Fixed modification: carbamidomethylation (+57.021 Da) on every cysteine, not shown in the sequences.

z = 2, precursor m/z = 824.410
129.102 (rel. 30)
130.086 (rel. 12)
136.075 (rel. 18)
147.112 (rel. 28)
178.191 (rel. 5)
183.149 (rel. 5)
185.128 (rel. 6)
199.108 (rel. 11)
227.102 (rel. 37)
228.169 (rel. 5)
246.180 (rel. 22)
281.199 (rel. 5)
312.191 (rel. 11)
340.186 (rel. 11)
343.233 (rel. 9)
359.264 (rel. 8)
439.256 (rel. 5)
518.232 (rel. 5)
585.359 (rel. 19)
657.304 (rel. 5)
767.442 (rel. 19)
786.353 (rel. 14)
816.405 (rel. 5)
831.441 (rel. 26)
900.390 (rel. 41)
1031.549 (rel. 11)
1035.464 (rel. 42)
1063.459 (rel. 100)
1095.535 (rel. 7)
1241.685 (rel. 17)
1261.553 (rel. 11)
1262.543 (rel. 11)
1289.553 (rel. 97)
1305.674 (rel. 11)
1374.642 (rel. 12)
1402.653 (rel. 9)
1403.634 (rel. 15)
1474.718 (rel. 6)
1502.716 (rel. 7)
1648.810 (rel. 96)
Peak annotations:
- 129.102: y1-H2O
- 130.086: y1-NH3
- 136.075: immonium Y
- 147.112: y1
- 199.108: internal PE-CO
- 227.102: internal PE
- 228.169: y2-H2O
- 246.180: y2
- 340.186: internal PEI
- 359.264: y3
- 439.256: internal PEIV
- 585.359: y5
- 657.304: b6
- 786.353: b7
- 900.390: b9
- 1035.464: a10
- 1063.459: b10
- 1261.553: a12
- 1289.553: b12
- 1374.642: a13
- 1402.653: b13
Peptide: RGEAGWEGGYPEIVK
Posterior probability: 99%
Not ruled out: nothing close
Formula: C74H110N20O23; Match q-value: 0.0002; Observed mass: 1646.805 Da

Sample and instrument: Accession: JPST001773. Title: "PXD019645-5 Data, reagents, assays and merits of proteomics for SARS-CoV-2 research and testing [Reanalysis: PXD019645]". The protease used was trypsin. MS instrument: Orbitrap Fusion Lumos.